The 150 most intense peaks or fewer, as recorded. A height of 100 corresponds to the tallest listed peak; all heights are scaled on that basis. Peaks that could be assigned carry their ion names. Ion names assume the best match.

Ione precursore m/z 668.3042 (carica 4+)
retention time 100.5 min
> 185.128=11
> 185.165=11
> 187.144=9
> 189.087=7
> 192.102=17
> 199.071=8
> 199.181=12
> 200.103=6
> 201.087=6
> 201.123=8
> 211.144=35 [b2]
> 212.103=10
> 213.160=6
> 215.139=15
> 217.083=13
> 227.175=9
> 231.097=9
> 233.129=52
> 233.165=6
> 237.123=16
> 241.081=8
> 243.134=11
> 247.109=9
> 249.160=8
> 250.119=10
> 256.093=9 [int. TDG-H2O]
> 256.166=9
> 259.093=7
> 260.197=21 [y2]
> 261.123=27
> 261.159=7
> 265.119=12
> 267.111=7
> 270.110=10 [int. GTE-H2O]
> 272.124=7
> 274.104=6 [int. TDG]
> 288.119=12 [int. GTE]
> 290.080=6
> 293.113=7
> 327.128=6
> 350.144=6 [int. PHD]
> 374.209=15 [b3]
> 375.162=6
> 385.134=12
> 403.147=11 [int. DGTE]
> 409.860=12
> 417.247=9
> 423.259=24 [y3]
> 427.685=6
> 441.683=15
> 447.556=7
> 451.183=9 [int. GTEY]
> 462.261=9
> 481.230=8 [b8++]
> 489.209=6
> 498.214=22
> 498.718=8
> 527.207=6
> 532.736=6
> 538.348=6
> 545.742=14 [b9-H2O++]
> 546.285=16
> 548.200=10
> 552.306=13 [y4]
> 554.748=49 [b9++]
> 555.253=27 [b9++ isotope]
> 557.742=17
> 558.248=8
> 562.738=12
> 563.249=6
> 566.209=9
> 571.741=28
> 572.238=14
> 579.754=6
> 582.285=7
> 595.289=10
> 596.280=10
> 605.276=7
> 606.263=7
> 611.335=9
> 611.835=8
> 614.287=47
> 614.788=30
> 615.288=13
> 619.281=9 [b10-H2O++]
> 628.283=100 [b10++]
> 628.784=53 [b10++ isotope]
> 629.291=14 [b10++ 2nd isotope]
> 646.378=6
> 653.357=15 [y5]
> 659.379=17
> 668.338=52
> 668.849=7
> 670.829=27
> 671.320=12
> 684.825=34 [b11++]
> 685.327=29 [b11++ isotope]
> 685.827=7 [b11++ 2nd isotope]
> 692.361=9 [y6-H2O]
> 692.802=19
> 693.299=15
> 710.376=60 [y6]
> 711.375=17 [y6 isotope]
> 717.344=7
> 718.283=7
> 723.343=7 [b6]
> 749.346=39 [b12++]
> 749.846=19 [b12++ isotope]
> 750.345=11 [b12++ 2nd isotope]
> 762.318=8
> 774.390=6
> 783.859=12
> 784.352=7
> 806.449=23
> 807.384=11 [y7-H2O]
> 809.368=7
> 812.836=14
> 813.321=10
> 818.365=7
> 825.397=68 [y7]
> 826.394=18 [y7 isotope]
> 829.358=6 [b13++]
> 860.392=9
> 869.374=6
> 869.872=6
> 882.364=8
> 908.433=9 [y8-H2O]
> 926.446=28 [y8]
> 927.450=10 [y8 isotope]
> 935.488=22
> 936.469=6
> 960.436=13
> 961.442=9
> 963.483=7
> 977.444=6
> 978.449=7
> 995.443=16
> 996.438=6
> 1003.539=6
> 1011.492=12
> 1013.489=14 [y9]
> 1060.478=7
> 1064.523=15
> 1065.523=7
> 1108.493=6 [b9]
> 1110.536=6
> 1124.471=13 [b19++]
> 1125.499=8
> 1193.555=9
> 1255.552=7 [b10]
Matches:
- IPYPHDHTM[Oxidation]FLEC[Carbamidomethyl]STDGTEYIK: 99%
Molecular formula: C118H172N28O39S2
Calculated monoisotopic mass: 2669.1778 Da
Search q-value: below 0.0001
Source protein: Chitin-binding type-2 domain-containing protein (ule-1, O01780)
Location: 94-115
Residues the ladder does not order: I1-P2, P4-D6, H7-T8, I21-K22

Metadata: The study covers Caenorhabditis elegans and Homo sapiens. The protease used was trypsin. Fragmentation was carried out by HCD, with Q Exactive HF as the instrument.